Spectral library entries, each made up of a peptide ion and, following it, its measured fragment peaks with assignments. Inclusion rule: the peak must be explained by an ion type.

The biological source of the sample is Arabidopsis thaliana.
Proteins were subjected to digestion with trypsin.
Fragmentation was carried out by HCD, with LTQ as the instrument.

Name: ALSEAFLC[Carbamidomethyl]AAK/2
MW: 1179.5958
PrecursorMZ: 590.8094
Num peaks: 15
102.055 30 immonium E
120.081 82 immonium F
129.102 79 y1-18
130.086 18 y1-17
147.112 32 y1
157.133 100 a2
185.128 46 b2
201.123 29 y2-17
272.159 14 b3
288.118 20 SEA internal
449.217 22 y4
562.300 18 y5
709.371 17 y6
780.406 27 y7
996.481 36 y9
Confidence in the match: highly likely

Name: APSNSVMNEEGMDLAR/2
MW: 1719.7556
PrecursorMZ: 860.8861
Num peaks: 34
141.102 54 a2
159.111 10 SV-28 internal
169.097 40 b2
175.119 33 y1
185.092 12 PS internal
187.107 23 SV internal
202.082 13 SN internal
238.119 14 b3-18
246.155 16 y2
256.128 26 b3
281.123 19 PSN-18 internal
299.135 25 PSN internal
352.162 12 b4-18
359.239 41 y3
370.172 24 b4
386.163 18 PSNS internal
439.186 10 b5-18
474.267 18 y4
528.279 16 a6
538.261 18 b6-18
539.244 11 b6-17
556.268 10 b6
662.327 36 y6
791.367 35 y7
816.856 12 y15-17^2
825.363 29 y15^2
851.878 8 p-18^2
852.376 29 p-17^2
920.415 23 y8
1034.456 60 y9
1165.495 100 y10
1264.567 30 y11
1351.592 21 y12
1552.670 20 y14
Confidence in the match: almost certain

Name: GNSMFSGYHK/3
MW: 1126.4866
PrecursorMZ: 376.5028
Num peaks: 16
104.053 7 immonium M
110.071 19 immonium H
120.081 100 immonium F
129.102 26 y1-18
130.086 11 y1-17
136.076 93 immonium Y
147.113 25 y1
155.045 9 b2-17
172.071 6 b2
241.092 4 b3-18
266.161 5 y2-18
284.172 10 y2
296.146 4 y5^2
369.680 8 y6^2
504.255 8 y4
738.356 11 y6
Confidence in the match: almost certain

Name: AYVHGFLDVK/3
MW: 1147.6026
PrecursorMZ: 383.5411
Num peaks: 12
110.071 42 immonium H
120.081 67 immonium F
129.102 77 y1-18
130.086 37 y1-17
136.075 100 immonium Y
147.112 83 y1
207.112 36 a2
228.170 6 y2-18
235.105 5 b2
246.181 49 y2
408.224 17 y7^2
678.380 14 y6
Confidence in the match: almost certain

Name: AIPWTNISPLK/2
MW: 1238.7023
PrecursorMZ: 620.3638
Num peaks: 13
129.102 53 y1-18
130.086 13 y1-17
147.113 37 y1
157.133 56 a2
159.092 18 immonium W
185.129 21 b2
357.250 20 y3
444.281 11 y4
519.292 25 y9-18^2
528.298 100 y9^2
772.455 47 y7
958.533 27 y8
1055.585 26 y9
Confidence in the match: highly likely